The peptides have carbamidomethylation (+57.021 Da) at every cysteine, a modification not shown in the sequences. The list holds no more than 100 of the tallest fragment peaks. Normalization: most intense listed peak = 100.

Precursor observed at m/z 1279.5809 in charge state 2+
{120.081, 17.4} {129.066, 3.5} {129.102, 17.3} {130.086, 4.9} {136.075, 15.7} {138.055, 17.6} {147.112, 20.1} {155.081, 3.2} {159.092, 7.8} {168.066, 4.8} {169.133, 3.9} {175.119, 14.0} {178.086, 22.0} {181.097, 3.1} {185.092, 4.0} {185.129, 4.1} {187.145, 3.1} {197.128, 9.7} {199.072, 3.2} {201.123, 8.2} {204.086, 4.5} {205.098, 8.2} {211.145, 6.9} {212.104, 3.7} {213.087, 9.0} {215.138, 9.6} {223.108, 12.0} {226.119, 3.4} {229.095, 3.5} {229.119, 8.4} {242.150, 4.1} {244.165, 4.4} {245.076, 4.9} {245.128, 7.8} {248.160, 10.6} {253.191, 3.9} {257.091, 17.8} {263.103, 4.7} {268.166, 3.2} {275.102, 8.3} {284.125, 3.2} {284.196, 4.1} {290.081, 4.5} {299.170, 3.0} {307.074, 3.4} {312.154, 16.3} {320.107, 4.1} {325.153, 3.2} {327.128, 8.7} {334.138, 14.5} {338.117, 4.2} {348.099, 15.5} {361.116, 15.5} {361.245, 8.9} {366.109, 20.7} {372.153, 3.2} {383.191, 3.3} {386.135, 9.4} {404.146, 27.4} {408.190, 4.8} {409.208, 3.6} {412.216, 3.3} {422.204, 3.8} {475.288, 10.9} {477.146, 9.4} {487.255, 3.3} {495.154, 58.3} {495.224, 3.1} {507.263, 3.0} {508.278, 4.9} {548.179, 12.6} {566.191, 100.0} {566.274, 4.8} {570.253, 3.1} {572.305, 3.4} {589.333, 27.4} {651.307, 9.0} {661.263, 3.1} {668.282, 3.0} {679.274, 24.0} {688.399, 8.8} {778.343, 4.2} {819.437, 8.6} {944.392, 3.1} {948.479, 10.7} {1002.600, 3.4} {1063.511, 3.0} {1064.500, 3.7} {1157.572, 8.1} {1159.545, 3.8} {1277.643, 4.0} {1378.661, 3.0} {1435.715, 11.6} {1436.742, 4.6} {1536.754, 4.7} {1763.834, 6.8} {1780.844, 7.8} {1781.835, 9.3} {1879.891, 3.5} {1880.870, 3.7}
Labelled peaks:
147.112 y1
248.160 y2
361.245 y3
475.288 y4
589.333 y5
688.399 y6
819.437 y7
948.479 y8
1063.511 y9
1277.643 y11
1435.715 y13
1536.754 y14
1780.844 y16
1879.891 y17
366.109 b2
495.154 b3
566.191 b4
679.274 b5
778.343 b6
129.102 y1-18
130.086 y1-17
572.305 y5-17
348.099 b2-18
477.146 b3-18
548.179 b4-18
661.263 b5-18
178.086 a1
338.117 a2
185.129 internal AL
187.145 internal TI-28
197.128 internal TI-18
201.123 internal ID-28
215.138 internal TI
229.095 internal NN
229.119 internal ID
245.076 internal DE
284.196 internal ALV
290.081 internal CE
361.116 internal CEA
136.075 imm. Y
1781.835 y16+i
Proposed sequence: (+42.01)-YCEALVDETGTTIDEMVNNLTK, fairly high, 90%
Modified residues: acetylation on the N-terminus | Elemental formula: C107H172N26O42S2 | Mass error: -3.6 ppm | Intensity explained: 59% | Bond coverage: 17 of 21 | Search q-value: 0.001 | From protein: (R)-2-hydroxyglutaryl-CoA dehydratase, beta subunit, putative (TDE_0389, Q73QQ4) | Stretches of unproven order: Y1-C2, D7-E8, G10-T11, T12-I13

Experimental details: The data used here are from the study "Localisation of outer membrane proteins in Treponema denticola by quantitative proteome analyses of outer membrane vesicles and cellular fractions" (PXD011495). Source organism: Treponema denticola ATCC 35405. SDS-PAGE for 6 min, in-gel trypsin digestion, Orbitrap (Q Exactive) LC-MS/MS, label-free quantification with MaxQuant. Sample details: strain: ATCC 35405. The sample was digested using trypsin. Instrument | Q Exactive.